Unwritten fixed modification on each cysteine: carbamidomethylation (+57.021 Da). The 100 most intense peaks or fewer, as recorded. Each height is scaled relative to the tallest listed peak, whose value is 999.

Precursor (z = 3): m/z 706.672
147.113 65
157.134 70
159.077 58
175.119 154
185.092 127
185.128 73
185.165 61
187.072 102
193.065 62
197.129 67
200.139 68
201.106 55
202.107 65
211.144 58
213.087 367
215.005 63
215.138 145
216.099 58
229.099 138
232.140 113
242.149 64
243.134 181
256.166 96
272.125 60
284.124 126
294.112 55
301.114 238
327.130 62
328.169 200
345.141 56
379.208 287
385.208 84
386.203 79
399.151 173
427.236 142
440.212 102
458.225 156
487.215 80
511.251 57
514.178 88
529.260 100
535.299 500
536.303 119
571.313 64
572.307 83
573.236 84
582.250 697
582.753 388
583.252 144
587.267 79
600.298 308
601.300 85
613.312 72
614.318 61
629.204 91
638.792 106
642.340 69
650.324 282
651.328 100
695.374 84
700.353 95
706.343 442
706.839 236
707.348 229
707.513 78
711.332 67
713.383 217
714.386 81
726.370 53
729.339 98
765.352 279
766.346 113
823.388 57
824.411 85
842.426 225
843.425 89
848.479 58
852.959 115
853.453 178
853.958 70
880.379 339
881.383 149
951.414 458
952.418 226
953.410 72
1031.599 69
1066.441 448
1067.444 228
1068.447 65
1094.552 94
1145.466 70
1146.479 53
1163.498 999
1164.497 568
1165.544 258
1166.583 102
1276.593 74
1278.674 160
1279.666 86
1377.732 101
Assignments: 175.12 (y1); 232.14 (y2); 379.21 (y3); 535.30 (y5); 650.32 (y6); 765.35 (y7); 880.38 (y8); 951.41 (y9); 1066.44 (y10); 1163.50 (y11); 582.25 (y11++); 638.79 (y12++); 256.17 (b3); 385.21 (b4); 529.26 (b6); 600.30 (b7); 713.38 (b8); 842.43 (b9); 511.25 (b6-H2O); 695.37 (b8-H2O); 824.41 (b9-H2O); 572.31 (a7); 157.13 (AI-CO internal); 159.08 (DA-CO internal); 185.09 (PD-CO internal); 185.13 (AI internal); 187.07 (DA internal); 211.14 (LP internal); 213.09 (PD internal); 215.14 (IE-CO internal); 216.10 (SGA internal); 242.15 (GAL internal); 243.13 (IE internal); 272.13 (DGV internal); 284.12 (PDA internal); 345.14 (ESGA internal); 399.15 (PDAD internal); 514.18 (PDADD internal); 629.20 (PDADDD internal); 536.30 (y5 iso1); 582.75 (y11++ iso1); 583.25 (y11++ iso2); 601.30 (b7 iso1); 651.33 (y6 iso1); 714.39 (b8 iso1); 843.43 (b9 iso1); 881.38 (y8 iso1); 952.42 (y9 iso1); 1067.44 (y10 iso1); 1068.45 (y10 iso2); 1164.50 (y11 iso1)
Leading candidate: AAIESGALELPDADDDGVFGR (confidence 99%)
Mods: none; Explained intensity: 66%; Cleavages seen: 16 of 20; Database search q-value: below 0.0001; Species: Ectocarpus siliculosus; Measured neutral mass: 2116.994 Da; Stretches of unproven order: A1-I3, S5-G6, G17-V18

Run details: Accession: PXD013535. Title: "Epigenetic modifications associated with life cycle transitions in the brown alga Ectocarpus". Sample: Ectocarpus siliculosus. The sample: strain: Ec32; material: histones from isolated nuclei; extract: acid-extracted histones, SDS-PAGE gel band, protease digest. The digest was prepared with trypsin. These are HCD spectra acquired on Q Exactive HF-X.